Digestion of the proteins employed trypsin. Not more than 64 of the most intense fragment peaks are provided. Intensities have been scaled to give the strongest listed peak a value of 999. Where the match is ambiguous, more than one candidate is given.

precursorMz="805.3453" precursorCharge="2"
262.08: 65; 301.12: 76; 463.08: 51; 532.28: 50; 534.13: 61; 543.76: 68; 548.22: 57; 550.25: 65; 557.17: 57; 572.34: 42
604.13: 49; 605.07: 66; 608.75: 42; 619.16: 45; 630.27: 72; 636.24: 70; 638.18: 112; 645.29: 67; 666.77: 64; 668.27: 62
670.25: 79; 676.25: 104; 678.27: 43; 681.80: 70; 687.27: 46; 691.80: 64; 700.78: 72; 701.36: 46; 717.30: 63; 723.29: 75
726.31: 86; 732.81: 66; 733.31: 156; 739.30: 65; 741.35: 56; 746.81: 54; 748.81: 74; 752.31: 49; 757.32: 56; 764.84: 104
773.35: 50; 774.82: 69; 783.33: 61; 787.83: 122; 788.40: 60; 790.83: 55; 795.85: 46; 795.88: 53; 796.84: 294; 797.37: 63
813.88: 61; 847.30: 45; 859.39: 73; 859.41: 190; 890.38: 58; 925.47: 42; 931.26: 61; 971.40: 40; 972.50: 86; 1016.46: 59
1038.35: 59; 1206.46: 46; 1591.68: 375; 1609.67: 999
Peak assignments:
b2: 262.08
y5: 572.34
b5: 638.18
b6-CH4SO: 687.27
prec-NH3(2+): 796.84
y8: 859.41
y9: 972.50
b9: 1038.35
prec: 1609.67
Matches:
* NM[Oxidation]NDM[Oxidation]LGDDNITPK - strong, 90%
Mods: oxidation on M2 and oxidation on M5; Molecular formula: C63H104N18O27S2; Monoisotopic mass: 1608.6760 Da; Mass error: +0.0 ppm; Bonds covered: 4 of 13; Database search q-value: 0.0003; Source protein: Clustered-asparagine-rich protein, putative (PBK173_000478200, A0A0Z0B5X9); Species: Plasmodium berghei; Residues whose order the peaks leave open: N1-M2, N3-M5, G7-D9, N10-K14